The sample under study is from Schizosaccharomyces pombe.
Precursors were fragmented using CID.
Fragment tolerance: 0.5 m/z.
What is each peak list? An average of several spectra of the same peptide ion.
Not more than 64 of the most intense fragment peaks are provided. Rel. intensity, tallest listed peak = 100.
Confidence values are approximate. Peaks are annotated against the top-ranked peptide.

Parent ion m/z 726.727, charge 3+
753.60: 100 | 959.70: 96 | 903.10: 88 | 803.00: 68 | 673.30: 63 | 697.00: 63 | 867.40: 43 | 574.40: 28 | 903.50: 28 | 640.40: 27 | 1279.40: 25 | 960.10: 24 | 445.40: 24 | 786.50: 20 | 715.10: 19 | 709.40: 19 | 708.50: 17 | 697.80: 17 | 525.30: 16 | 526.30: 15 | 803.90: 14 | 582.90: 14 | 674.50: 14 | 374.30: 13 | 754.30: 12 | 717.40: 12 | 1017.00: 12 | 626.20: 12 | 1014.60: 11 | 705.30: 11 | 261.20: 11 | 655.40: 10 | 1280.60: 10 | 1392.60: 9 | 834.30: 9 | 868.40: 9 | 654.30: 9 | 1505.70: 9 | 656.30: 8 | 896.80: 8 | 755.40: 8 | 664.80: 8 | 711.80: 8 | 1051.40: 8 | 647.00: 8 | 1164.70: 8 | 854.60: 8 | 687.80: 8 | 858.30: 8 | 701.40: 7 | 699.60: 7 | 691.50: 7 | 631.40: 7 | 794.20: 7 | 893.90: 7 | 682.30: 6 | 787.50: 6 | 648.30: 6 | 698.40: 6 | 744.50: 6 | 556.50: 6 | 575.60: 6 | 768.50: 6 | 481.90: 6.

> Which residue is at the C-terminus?
K (lysine).

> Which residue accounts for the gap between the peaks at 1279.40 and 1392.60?
Subtraction gives 113.20, which matches the residue mass of leucine or isoleucine (L/I) (113.08).

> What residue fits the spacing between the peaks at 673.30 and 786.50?
The difference is 113.20, which corresponds to leucine or isoleucine (L/I), residue mass 113.08.

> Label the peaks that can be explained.
y2 +NK 261.20, y3 +I 374.30, y4 +A 445.40, y5 +E 574.40, y6 +V 673.30, y7 +I 786.50, y9 +DL 1014.60, y12++ +EAL 664.80, b5 525.30, b6 +T 626.20, b10 1051.40, b11 +L 1164.70, b11++ 582.90, b12 +D 1279.40, b12++ 640.40, b13 +L 1392.60, b13++ 697.00, b14 +I 1505.70, b14++ 753.60, b15++ +V 803.00, b16++ +E 867.40, b17++ +A 903.10, b18++ +I 959.70, b19++ +N 1017.00, b7-H2O 705.30, b8-NH3 834.30, b12-H2O++ 631.40, b13-H2O++ 687.80, b14-H2O++ 744.50, b15-H2O++ 794.20, b17-H2O++ 893.90, y6-H2O or y12-H2O++ 655.40, y5 13C 575.60, y7 13C 787.50, b12 13C 1280.60

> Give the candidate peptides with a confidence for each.
APDLQTPQEALDLIVEAINK, probability 0.99

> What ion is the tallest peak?
m/z 753.60 is assigned as b14++, that is, the first 14 residues (APDLQTPQEALDLI), charge 2+.

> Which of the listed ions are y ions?
y2, y3, y4, y5, y6, y7, y9 and y12.

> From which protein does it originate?
Enolase 1-1 (eno101, P40370), residues 215 to 234.